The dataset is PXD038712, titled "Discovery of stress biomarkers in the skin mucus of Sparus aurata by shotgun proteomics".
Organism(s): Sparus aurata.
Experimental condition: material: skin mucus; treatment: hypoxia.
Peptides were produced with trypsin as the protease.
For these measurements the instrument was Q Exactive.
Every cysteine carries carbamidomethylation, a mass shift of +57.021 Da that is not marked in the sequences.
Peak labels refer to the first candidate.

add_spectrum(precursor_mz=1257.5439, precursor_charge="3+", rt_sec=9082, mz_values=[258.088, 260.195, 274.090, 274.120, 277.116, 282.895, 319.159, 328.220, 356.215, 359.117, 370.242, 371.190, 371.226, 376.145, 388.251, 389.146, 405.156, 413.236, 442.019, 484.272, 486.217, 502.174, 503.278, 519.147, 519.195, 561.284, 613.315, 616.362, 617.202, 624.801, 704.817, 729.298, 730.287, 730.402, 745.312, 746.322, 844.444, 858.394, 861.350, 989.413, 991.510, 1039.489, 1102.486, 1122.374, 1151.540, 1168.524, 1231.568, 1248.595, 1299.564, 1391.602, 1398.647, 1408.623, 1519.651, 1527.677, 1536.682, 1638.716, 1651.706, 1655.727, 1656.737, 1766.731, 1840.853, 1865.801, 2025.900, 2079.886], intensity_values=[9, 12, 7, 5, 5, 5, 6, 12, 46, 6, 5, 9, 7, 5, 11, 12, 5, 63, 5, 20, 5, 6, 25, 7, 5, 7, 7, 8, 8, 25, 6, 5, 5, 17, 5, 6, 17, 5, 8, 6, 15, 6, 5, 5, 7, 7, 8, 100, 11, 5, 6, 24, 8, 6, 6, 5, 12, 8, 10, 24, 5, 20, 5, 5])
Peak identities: internal-CP at 258.088, y2 at 260.195, internal-FE at 277.116, a3 at 328.220, b3 at 356.215, internal-END at 359.117, y3-H2O at 370.242, internal-IGAE at 371.190, y3-NH3 at 371.226, y3 at 388.251, internal-PCF at 405.156, b4 at 413.236, b5 at 484.272, y4 at 503.278, internal-DDQC at 519.147, internal-PCFN at 519.195, b6 at 613.315, y5 at 616.362, y10^2+ at 624.801, y11^2+ at 704.817, y6 at 730.402, internal-PCFNNI at 746.322, y7 at 844.444, y8 at 991.510, y9 at 1151.540, y10-NH3 at 1231.568, y10 at 1248.595, y11-NH3 at 1391.602, y11 at 1408.623, y12-NH3 at 1519.651, y12 at 1536.682, y13 at 1651.706, y14 at 1766.731, y15 at 1865.801, y17 at 2079.886
Proposed peptide: [+42.0106]-SIIGAEDEDFENDLTDVVDDQCPCFNNIDQLK (confidence 0.99)
Mods: acetylation on the N-terminus
Molecular formula: C158H240N40O63S2
Matched intensity: 76%
Bond coverage: 19 of 31
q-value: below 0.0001
Probably mixed in: LCDVGEAIQEVMESYEVELDGK [z=2] - b2 at 274.120, y3 at 319.159, b3 at 389.146, y5 at 561.284, b7 at 745.312, b8 at 858.394, y9 at 1039.489, y10 at 1168.524, y11 at 1299.564, y13 at 1527.677, y14 at 1655.727